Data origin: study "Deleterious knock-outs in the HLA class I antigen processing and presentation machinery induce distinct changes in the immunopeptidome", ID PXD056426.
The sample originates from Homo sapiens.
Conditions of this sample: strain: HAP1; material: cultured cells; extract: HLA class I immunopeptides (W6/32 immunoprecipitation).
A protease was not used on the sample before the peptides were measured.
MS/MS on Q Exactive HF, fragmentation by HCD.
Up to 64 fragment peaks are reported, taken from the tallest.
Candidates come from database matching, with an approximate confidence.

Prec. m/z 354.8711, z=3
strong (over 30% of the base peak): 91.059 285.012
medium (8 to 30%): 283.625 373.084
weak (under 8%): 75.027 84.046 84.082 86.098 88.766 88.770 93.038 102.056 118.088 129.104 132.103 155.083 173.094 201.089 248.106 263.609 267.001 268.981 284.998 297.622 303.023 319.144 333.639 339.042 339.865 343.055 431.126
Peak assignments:
| m/z | ion |
|---|---|
| 132.103 | y1 |
| 201.089 | b2 |
| 173.094 | a2 |
| 84.046 | immonium E-H2O |
| 84.082 | immonium K-NH3 |
| 86.098 | immonium L/I |
| 102.056 | immonium E |
Sequences that fit:
- AEEVM[Oxidation]KVKL (confidence 90%)
Mods: oxidation on M5
Calculated mass: 1061.5791 Da
Mass error: +11.6 ppm
Matched intensity: 7%
Backbone bonds with an ion: 2 of 8
Organism: Homo sapiens
Order not shown by the fragments: A1-E2, E3-K8